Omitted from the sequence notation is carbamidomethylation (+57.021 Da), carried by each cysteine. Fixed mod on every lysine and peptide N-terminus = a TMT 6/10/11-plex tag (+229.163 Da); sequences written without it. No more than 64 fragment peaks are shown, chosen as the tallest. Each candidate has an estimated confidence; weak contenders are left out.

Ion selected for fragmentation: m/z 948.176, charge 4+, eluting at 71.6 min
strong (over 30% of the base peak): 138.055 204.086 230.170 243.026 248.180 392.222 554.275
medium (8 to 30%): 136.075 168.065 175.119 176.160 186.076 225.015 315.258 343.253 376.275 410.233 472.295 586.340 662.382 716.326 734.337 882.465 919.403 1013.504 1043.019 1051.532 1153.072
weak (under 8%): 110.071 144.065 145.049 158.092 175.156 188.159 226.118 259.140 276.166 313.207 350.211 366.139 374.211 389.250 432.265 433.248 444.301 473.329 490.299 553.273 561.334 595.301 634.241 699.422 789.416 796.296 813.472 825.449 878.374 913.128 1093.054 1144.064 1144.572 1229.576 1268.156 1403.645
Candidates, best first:
* LENLSSSEMGYTATLTR with an N-glycan of about 1687 Da, composition not settled, taking the precursor as the M+1 isotope peak | probable
Neutral mass: 3788.675 Da
Labelled peaks:
- immonium Y, 136.075
- oxonium HexNAc fragment, 138.055
- oxonium HexNAc fragment, 144.065
- y1-NH3, 158.092
- oxonium HexNAc-2H2O, 168.065
- y1, 175.119
- oxonium HexNAc-H2O, 186.076
- oxonium HexNAc, 204.086
- intact tag, 230.170
- y2-NH3, 259.140
- y2, 276.166
- a1, 315.258
- b1, 343.253
- oxonium HexHexNAc, 366.139
- y3, 389.250
- a2, 444.301
- b2, 472.295
- y4, 490.299
- y5, 561.334
- b3, 586.340
- y6, 662.382
- b4, 699.422
- y7, 825.449
- y8, 882.465
- y9, 1013.504
- Y0 2+, 1051.532
- Y1 2+, 1153.072
- y11, 1229.576
- y13, 1403.645

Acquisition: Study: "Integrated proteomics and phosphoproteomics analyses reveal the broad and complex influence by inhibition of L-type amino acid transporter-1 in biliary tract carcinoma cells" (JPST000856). The sample was prepared from Homo sapiens. Experimental condition: strain: KKU-213; material: biliary tract cancer cells; extract: IMAC phosphopeptide enrichment. Proteolysis was carried out with trypsin. These spectra were measured on Q Exactive.